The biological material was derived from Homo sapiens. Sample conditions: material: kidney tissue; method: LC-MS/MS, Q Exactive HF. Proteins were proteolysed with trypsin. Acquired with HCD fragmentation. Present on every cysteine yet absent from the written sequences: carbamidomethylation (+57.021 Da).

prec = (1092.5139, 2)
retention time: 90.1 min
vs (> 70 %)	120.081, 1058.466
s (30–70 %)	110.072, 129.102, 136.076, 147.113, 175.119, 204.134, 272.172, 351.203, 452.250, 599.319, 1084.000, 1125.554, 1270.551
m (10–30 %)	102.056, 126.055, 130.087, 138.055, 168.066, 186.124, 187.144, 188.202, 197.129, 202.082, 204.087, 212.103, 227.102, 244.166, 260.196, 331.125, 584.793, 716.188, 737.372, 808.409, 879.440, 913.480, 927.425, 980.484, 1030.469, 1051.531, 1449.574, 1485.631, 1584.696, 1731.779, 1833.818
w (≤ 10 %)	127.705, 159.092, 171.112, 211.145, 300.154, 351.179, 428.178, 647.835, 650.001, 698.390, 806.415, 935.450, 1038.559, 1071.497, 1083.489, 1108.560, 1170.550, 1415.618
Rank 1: (+43.01)-MREPEELMPDSGAVFTFGK
Assignment confidence: 99%
Mods: carbamylation on the N-terminus
Molecular formula: C95H146N24O31S2
Theoretical neutral mass: 2183.0027 Da
Matched intensity: 40%
Cleavages seen: 8 of 18
Protein: X-linked retinitis pigmentosa GTPase regulator (RPGR, Q92834)
Order taken from the database: M1-M8, P9-D10, S11-A13
Peak identities:
m/z 102.056: imm. E
m/z 120.081: imm. F
m/z 129.102: y1-H2O+
m/z 130.087: y1-NH3+
m/z 147.113: y1+
m/z 186.124: y2-H2O+
m/z 204.134: y2+
m/z 331.125: internal-DSGA
m/z 351.203: y3+
m/z 428.178: internal-PDSGA
m/z 452.250: y4+
m/z 599.319: y5+
m/z 698.390: y6+
m/z 913.480: y9+
m/z 1084.000: precursor-NH3++
m/z 1125.554: y11+
m/z 1833.818: b16+